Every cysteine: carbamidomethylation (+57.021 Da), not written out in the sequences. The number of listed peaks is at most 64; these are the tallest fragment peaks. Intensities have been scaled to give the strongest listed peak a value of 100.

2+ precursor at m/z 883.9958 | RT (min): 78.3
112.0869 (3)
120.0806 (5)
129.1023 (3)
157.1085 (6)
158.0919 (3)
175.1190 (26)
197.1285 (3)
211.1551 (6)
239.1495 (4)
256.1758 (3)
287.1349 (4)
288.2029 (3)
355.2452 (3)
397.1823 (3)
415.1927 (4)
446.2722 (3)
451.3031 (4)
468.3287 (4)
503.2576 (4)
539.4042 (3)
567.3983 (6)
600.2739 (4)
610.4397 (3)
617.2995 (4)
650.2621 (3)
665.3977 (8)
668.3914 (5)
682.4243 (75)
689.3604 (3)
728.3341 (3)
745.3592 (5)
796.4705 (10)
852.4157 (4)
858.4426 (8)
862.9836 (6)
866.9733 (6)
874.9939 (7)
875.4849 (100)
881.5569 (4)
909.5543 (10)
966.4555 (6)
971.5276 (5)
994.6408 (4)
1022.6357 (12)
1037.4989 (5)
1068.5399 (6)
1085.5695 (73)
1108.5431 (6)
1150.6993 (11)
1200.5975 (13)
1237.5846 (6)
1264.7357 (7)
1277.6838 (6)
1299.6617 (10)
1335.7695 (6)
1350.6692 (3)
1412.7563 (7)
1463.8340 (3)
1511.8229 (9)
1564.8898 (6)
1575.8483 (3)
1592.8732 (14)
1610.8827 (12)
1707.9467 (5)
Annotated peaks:
y1: 175.1190
y4: 503.2576
y5: 617.2995
y6: 745.3592
y7: 858.4426
y8: 971.5276
y9: 1085.5695
y10: 1200.5975
y11: 1299.6617
y12: 1412.7563
y13: 1511.8229
y14: 1610.8827
b2: 256.1758
b3: 355.2452
b4: 468.3287
b5: 567.3983
b6: 682.4243
b7: 796.4705
b8: 909.5543
b9: 1022.6357
b10: 1150.6993
b11: 1264.7357
b12: 1335.7695
b12++: 668.3914
b13: 1463.8340
b14: 1592.8732
y1-H2O: 157.1085
y1-NH3: 158.0919
y2-NH3: 287.1349
y3-NH3: 415.1927
y5-NH3: 600.2739
y6-NH3: 728.3341
y9-NH3: 1068.5399
b2-NH3: 239.1495
b4-NH3: 451.3031
b6-NH3: 665.3977
b8-H2O++: 446.2722
b14-NH3: 1575.8483
a5: 539.4042
a8: 881.5569
a9: 994.6408
a14: 1564.8898
parent-H2O++: 874.9939
parent-NH3++: 875.4849
imm. R-NH3: 112.0869
Call: RVVLVN[Deamidated]NILQNAQER
Est. probability: 0.99
Mods: deamidation on N6 | Calculated mass: 1765.9799 Da | Bonds covered: 14 of 14 | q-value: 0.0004 | Source protein: SNARE-associated protein Snapin (Snapin, Q9Z266)

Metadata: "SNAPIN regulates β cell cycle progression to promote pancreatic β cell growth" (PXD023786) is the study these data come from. Sample organism: Mus musculus. Anti-Flag immunoprecipitation eluates from Min6 cells were reduced with DTT, alkylated with iodoacetamide, digested with trypsin on 10 kDa filters (FASP), desalted on StageTips, and analysed by shotgun LC-MS/MS on an Orbitrap Fusion Lumos. The protease used was trypsin. Fragment spectra were generated by HCD and measured on Orbitrap Fusion Lumos.